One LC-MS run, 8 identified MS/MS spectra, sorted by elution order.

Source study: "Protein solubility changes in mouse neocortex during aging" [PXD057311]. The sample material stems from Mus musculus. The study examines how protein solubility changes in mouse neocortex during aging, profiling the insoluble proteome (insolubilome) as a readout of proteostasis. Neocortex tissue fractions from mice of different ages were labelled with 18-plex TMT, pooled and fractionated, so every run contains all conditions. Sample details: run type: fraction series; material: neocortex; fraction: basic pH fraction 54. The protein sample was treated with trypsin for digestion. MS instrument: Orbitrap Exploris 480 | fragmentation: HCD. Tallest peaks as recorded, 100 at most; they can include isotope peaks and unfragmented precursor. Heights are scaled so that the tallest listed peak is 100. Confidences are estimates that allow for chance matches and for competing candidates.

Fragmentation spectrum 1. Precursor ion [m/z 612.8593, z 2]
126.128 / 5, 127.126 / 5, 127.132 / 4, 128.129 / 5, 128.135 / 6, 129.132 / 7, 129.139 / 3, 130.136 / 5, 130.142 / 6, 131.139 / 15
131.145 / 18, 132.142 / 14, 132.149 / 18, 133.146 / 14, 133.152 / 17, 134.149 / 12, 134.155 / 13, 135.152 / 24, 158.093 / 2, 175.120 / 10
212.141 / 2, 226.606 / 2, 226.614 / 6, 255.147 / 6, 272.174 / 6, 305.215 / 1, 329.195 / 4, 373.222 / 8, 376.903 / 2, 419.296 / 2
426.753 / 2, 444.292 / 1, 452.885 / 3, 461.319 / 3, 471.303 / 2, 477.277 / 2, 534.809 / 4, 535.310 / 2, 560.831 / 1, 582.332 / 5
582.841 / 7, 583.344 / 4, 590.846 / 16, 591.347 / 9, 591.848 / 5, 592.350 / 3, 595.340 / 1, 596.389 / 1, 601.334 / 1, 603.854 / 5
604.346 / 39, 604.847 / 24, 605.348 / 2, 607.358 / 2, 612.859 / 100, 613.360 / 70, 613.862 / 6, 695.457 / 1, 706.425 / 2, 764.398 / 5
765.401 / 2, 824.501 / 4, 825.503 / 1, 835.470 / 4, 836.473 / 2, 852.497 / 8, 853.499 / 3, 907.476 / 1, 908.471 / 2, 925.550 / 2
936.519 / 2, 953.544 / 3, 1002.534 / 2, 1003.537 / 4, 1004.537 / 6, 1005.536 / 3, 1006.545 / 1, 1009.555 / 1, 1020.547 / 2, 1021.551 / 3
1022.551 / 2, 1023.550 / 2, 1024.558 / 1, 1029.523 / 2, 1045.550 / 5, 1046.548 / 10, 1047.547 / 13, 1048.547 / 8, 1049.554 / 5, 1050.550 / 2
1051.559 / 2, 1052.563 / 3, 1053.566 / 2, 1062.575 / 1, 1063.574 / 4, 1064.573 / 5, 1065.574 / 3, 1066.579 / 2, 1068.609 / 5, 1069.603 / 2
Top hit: [TMTpro]-RYVETPR
ID confidence: 99%
Peaks accounted for:
612.859	parent^2
613.360	parent^2 M+1
604.346	parent-NH3^2
604.847	parent-NH3^2 M+1
135.152	reporter
132.149	reporter
131.145	reporter
133.152	reporter
131.139	reporter
132.142	reporter
133.146	reporter
134.155	reporter
134.149	reporter
175.120	y1
852.497	b4
373.222	y3
129.132	reporter
255.147	y2-NH3
128.135	reporter
272.174	y2
130.142	reporter
613.862	parent^2 M+2
127.126	reporter
126.128	reporter
603.854	parent-H2O^2
130.136	reporter
764.398	y6
128.129	reporter
824.501	a4
835.470	b4-NH3
127.132	reporter
129.139	reporter
853.499	b4 M+1
461.319	b1
953.544	b5
925.550	a5
607.358	b2-NH3
706.425	b3-NH3
605.348	parent-NH3^2 M+2
936.519	b5-NH3
426.753	b4^2
765.401	y6 M+1
836.473	b4-NH3 M+1
477.277	b5^2
158.093	y1-NH3
695.457	a3
305.215	intact tag
596.389	a2
601.334	y5
825.503	a4 M+1

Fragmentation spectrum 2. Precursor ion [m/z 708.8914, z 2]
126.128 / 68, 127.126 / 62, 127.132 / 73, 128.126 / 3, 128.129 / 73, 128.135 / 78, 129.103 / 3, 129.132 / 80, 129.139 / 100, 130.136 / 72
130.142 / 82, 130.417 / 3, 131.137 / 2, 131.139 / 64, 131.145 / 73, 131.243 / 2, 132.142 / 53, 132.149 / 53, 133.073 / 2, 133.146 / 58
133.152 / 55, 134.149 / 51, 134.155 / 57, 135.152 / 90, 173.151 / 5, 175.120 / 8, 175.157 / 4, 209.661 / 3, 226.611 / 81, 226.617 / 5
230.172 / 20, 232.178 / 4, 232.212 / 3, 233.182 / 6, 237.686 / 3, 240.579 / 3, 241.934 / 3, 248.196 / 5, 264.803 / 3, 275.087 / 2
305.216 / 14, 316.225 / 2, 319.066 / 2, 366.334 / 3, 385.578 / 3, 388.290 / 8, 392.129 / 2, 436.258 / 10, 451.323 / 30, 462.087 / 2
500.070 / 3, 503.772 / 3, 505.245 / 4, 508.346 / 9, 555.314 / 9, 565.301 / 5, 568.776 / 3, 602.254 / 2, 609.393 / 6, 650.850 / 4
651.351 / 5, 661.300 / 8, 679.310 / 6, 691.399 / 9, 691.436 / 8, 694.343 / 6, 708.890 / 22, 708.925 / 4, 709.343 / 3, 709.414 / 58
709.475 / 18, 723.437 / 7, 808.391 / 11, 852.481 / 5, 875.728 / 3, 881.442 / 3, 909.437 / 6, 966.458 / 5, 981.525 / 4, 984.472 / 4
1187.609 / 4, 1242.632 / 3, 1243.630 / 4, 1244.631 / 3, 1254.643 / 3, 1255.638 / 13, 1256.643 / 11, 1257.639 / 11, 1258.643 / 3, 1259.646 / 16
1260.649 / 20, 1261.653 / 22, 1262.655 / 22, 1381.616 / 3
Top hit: [TMTpro]-MEENTGK[TMTpro]
ID confidence: 99%
Peaks accounted for:
129.139	reporter
135.152	reporter
130.142	reporter
129.132	reporter
128.135	reporter
127.132	reporter
131.145	reporter
128.129	reporter
130.136	reporter
126.128	reporter
131.139	reporter
127.126	reporter
133.146	reporter
134.155	reporter
133.152	reporter
132.142	reporter
132.149	reporter
134.149	reporter
451.323	y1
708.890	parent^2
305.216	intact tag
808.391	b4
436.258	b1
508.346	y2
723.437	y4
909.437	b5
609.393	y3
694.343	b3
966.458	b6
852.481	y5
565.301	b2
981.525	y6
128.126	reporter
881.442	a5
131.137	reporter

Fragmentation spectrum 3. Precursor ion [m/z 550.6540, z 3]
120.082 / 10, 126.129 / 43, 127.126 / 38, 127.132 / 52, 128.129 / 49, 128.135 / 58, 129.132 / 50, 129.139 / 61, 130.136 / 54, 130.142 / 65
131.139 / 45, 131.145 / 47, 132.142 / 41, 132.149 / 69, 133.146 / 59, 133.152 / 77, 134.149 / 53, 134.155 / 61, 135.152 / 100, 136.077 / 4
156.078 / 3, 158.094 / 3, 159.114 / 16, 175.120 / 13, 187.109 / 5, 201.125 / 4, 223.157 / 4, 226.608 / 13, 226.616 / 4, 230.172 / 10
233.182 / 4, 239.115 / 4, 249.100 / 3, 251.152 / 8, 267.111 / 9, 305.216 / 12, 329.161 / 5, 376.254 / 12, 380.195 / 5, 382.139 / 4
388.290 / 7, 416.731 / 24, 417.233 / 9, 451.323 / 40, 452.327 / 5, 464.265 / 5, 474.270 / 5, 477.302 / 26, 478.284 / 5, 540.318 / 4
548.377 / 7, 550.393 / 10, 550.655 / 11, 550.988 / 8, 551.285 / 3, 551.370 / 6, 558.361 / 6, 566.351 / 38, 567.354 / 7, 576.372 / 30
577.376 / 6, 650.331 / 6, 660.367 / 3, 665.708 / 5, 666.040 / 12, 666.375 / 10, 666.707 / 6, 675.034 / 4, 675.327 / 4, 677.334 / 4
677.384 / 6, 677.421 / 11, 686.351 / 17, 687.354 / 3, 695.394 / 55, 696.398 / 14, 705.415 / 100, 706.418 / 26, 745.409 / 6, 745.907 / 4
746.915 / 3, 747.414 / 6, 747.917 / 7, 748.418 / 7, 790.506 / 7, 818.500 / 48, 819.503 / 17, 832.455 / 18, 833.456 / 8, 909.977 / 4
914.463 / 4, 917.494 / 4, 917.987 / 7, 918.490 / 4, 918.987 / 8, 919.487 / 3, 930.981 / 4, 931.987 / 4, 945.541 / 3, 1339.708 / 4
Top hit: [TMTpro]-ATVELHEDK[TMTpro]
ID confidence: 99%
Peaks accounted for:
135.152	reporter
705.415	b4
133.152	reporter
132.149	reporter
130.142	reporter
134.155	reporter
129.139	reporter
133.146	reporter
128.135	reporter
695.394	y3
130.136	reporter
134.149	reporter
127.132	reporter
129.132	reporter
128.129	reporter
818.500	b5
131.145	reporter
131.139	reporter
126.129	reporter
132.142	reporter
451.323	y1
127.126	reporter
566.351	y2
576.372	b3
706.418	b4 M+1
477.302	b2
416.731	y4^2
832.455	y4
819.503	b5 M+1
696.398	y3 M+1
305.216	intact tag
376.254	b1
677.421	a4
550.655	parent^3
267.111	internal HE
417.233	y4^2 M+1
833.456	y4 M+1
550.988	parent^3 M+1
251.152	internal LH
548.377	a3
790.506	a5
567.354	y2 M+1
677.384	y3-H2O
577.376	b3 M+1
558.361	b3-H2O
380.195	internal ELH
464.265	y5-H2O^2
452.327	y1 M+1
478.284	b6^2
239.115	internal HE-CO
223.157	internal LH-CO
382.139	internal HED
201.125	internal TV
945.541	y5
249.100	internal HE-H2O

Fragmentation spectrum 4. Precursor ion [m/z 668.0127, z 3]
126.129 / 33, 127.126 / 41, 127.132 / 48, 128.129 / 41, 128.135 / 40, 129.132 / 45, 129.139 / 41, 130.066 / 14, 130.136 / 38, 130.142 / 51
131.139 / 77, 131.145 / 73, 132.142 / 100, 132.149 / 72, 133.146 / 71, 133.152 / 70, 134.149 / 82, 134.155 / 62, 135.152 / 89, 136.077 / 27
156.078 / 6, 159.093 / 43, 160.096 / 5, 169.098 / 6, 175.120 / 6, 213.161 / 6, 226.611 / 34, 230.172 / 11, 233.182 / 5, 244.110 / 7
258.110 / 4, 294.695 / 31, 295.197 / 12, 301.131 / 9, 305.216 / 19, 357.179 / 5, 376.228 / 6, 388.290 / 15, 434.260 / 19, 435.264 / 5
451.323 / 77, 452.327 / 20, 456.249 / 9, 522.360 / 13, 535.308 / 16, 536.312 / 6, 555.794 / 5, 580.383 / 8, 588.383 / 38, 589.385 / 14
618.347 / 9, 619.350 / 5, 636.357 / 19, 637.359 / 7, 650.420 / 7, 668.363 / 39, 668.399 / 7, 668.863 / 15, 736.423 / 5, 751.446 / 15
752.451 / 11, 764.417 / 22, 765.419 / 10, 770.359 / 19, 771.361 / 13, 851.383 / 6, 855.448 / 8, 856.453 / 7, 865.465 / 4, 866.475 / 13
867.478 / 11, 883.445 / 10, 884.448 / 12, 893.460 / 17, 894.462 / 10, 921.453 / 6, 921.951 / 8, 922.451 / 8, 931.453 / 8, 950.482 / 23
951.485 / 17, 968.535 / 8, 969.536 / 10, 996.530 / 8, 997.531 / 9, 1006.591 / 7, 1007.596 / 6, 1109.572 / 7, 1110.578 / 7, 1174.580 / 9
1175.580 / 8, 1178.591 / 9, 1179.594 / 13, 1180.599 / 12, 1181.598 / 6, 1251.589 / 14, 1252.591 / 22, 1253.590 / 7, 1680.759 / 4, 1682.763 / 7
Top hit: [TMTpro]-ETTQEGWDYHK[TMTpro]
ID confidence: 99%
Peaks accounted for:
132.142	reporter
135.152	reporter
134.149	reporter
451.323	y1
131.139	reporter
131.145	reporter
132.149	reporter
133.146	reporter
133.152	reporter
134.155	reporter
130.142	reporter
127.132	reporter
129.132	reporter
159.093	imm. W
127.126	reporter
129.139	reporter
128.129	reporter
128.135	reporter
588.383	y2
130.136	reporter
126.129	reporter
294.695	y2^2
136.077	imm. Y
950.482	b6
764.417	b4
452.327	y1 M+1
636.357	b3
434.260	b1
305.216	intact tag
951.485	b6 M+1
893.460	b5
535.308	b2
751.446	y3
1251.589	b8
589.385	y2 M+1
866.475	y4
295.197	y2^2 M+1
752.451	y3 M+1
867.478	y4 M+1
765.419	b4 M+1
894.462	b5 M+1
301.131	internal YH
618.347	b3-H2O
1110.578	y6 M+1
637.359	b3 M+1
1109.572	y6
244.110	internal GW
376.228	y3^2
536.312	b2 M+1
160.096	imm. W M+1
736.423	a4
619.350	b3-H2O M+1
435.264	b1 M+1
258.110	internal QE
865.465	a5

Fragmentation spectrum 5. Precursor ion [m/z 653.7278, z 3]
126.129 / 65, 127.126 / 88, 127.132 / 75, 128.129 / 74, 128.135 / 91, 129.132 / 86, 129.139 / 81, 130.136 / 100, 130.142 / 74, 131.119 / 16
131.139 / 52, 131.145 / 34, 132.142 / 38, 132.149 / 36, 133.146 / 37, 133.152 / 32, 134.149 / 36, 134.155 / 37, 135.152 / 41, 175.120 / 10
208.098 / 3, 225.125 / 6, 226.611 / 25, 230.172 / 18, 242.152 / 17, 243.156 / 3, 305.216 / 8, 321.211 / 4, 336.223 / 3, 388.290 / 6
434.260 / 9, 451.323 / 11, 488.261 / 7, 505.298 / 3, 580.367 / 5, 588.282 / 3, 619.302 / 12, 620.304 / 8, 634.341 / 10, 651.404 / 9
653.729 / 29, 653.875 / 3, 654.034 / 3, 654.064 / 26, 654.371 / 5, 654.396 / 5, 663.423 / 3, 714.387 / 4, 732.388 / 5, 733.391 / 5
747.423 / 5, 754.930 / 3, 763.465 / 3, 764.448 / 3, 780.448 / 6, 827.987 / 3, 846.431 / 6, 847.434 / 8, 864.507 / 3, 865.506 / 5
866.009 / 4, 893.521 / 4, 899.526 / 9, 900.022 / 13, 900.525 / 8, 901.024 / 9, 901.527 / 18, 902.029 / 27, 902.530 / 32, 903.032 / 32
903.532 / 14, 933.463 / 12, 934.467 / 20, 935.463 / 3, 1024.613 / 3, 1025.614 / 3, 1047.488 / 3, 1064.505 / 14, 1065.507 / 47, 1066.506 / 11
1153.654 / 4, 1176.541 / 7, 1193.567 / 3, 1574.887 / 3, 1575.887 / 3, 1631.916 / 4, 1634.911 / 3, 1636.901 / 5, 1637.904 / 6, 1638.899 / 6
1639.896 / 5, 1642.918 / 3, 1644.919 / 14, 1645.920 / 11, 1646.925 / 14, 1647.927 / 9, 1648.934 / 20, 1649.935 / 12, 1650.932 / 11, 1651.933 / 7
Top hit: [TMTpro]-EAELK[TMTpro]EAEK[TMTpro]
ID confidence: 90%
Peaks accounted for:
130.136	reporter
128.135	reporter
127.126	reporter
129.132	reporter
129.139	reporter
127.132	reporter
130.142	reporter
128.129	reporter
126.129	reporter
131.139	reporter
135.152	reporter
132.142	reporter
133.146	reporter
134.155	reporter
132.149	reporter
134.149	reporter
131.145	reporter
133.152	reporter
653.729	parent^3
654.064	parent^3 M+1
451.323	y1
634.341	b3
434.260	b1
651.404	y3
305.216	intact tag
780.448	y4
580.367	y2
654.396	parent^3 M+2
747.423	b4
763.465	y8^2
505.298	b2
754.930	b8^2
663.423	y6^2

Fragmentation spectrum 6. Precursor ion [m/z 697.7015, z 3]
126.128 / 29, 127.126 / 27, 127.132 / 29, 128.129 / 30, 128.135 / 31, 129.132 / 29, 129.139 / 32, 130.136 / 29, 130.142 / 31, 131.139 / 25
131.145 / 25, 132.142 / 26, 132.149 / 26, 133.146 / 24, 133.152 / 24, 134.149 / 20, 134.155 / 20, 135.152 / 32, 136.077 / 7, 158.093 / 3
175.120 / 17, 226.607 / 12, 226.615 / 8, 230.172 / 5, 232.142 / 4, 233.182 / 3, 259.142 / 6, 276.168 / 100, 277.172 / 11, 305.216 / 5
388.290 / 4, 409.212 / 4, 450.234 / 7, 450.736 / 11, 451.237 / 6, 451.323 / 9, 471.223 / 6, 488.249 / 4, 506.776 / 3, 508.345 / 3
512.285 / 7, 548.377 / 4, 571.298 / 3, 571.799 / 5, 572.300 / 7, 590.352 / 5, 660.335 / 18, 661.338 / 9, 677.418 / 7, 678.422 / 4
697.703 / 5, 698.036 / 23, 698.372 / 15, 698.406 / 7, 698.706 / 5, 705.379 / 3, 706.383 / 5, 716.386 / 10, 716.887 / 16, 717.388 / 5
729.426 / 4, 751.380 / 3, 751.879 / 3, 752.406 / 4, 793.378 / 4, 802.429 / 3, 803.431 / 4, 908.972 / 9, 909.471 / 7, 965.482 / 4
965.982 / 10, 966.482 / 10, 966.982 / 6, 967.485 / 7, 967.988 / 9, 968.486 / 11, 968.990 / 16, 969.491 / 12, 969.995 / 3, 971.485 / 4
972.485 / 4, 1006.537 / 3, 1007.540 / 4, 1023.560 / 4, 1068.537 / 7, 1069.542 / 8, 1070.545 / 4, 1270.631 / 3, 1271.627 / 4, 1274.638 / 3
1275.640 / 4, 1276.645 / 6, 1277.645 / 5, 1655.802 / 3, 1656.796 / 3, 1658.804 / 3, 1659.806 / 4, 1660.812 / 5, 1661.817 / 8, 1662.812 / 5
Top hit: [TMTpro]-LGDRYNPPVDATPDTR
ID confidence: 99%
Peaks accounted for:
276.168	y2
135.152	reporter
129.139	reporter
128.135	reporter
130.142	reporter
128.129	reporter
130.136	reporter
126.128	reporter
129.132	reporter
127.132	reporter
127.126	reporter
132.142	reporter
132.149	reporter
131.139	reporter
131.145	reporter
133.152	reporter
133.146	reporter
134.155	reporter
134.149	reporter
660.335	y6
175.120	y1
716.887	b10^2 M+1
277.172	y2 M+1
716.386	b10^2
661.338	y6 M+1
1069.542	y10 M+1
1068.537	y10
512.285	b6^2
136.077	imm. Y
471.223	y4-NH3
259.142	y2-NH3
697.703	parent^3
717.388	b10^2 M+2
305.216	intact tag
590.352	b3
971.485	y9
1070.545	y10 M+2
1023.560	b6
972.485	y9 M+1
488.249	y4
729.426	b4-NH3
409.212	internal PPVD
751.380	y13^2
1656.796	y15-H2O M+1
158.093	y1-NH3
1655.802	y15-H2O
1006.537	b6-NH3
802.429	b12^2
751.879	y13^2 M+1

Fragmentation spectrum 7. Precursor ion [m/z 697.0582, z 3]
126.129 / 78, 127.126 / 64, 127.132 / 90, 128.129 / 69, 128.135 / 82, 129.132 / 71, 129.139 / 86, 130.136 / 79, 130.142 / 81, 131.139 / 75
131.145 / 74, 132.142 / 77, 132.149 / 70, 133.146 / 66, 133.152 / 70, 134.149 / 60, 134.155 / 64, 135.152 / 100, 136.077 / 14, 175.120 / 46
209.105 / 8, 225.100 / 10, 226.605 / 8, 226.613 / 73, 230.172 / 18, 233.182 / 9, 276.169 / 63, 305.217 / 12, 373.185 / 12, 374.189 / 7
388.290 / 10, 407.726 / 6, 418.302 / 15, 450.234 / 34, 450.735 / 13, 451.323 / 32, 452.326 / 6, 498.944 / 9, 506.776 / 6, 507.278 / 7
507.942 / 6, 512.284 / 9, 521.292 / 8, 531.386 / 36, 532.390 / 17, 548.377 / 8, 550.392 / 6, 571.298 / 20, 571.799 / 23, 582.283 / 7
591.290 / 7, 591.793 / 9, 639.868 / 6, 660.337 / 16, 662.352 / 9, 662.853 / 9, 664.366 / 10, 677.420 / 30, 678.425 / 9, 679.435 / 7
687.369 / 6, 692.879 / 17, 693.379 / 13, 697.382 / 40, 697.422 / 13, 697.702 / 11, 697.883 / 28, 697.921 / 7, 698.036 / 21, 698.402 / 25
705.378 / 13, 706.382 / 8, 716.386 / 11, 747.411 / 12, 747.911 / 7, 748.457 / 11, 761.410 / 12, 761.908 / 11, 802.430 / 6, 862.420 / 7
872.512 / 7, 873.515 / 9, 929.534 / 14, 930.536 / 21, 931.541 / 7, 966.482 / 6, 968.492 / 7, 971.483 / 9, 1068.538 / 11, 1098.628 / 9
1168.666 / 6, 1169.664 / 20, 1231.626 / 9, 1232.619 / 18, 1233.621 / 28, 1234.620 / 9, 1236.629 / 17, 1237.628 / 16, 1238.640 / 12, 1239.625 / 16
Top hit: [TMTpro]-ESPSHGLELSAPEK[TMTpro]
ID confidence: 99%
Peaks accounted for:
135.152	reporter
127.132	reporter
129.139	reporter
128.135	reporter
130.142	reporter
130.136	reporter
126.129	reporter
132.142	reporter
131.139	reporter
131.145	reporter
129.132	reporter
132.149	reporter
133.152	reporter
128.129	reporter
133.146	reporter
134.155	reporter
127.126	reporter
134.149	reporter
450.234	b6^2
451.323	y1
677.420	y3
571.799	b8^2 M+1
571.298	b8^2
450.735	b6^2 M+1
705.378	b4
305.217	intact tag
748.457	y4
662.853	b10-H2O^2 M+1
678.425	y3 M+1
662.352	b10-H2O^2
706.382	b4 M+1
521.292	b2
507.278	b7^2 M+1
687.369	b4-H2O
452.326	y1 M+1
506.776	b7^2

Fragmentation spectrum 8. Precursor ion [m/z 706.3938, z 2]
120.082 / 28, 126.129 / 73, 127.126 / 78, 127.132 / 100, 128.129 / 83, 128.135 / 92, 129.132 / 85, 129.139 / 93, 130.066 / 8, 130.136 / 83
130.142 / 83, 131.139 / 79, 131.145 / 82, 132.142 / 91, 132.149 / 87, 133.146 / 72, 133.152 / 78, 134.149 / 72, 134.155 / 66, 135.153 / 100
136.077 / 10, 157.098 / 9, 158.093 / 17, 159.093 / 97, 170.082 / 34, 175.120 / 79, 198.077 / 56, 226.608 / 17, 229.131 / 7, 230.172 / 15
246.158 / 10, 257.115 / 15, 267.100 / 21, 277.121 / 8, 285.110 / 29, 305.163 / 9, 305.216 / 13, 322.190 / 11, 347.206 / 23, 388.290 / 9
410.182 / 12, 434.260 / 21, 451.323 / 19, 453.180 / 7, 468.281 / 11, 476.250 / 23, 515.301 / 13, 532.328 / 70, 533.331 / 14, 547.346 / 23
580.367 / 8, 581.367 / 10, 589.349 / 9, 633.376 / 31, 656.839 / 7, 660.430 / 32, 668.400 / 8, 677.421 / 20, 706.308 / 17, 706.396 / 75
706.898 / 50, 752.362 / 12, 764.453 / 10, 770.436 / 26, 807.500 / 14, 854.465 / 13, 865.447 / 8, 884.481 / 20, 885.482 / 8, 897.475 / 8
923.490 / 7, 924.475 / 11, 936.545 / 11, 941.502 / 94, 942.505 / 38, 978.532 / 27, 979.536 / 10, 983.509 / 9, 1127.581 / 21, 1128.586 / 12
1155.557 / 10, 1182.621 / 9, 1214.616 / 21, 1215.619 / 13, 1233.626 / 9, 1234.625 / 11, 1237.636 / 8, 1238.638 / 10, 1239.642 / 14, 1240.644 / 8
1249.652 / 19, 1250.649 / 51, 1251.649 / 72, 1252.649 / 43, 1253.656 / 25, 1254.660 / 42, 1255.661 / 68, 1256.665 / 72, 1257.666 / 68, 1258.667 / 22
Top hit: [TMTpro]-ELIFEETAR
ID confidence: 99%
Peaks accounted for:
135.153	reporter
127.132	reporter
129.139	reporter
128.135	reporter
132.142	reporter
132.149	reporter
129.132	reporter
130.142	reporter
128.129	reporter
130.136	reporter
131.145	reporter
175.120	y1
131.139	reporter
133.152	reporter
127.126	reporter
706.396	parent^2
126.129	reporter
134.149	reporter
133.146	reporter
134.155	reporter
706.898	parent^2 M+1
660.430	b3
120.082	imm. F
978.532	y8
476.250	y4
547.346	b2
347.206	y3
434.260	b1
158.093	y1-NH3
807.500	b4
305.216	intact tag
752.362	y6
936.545	b5
246.158	y2
979.536	y8 M+1
865.447	y7
229.131	y2-NH3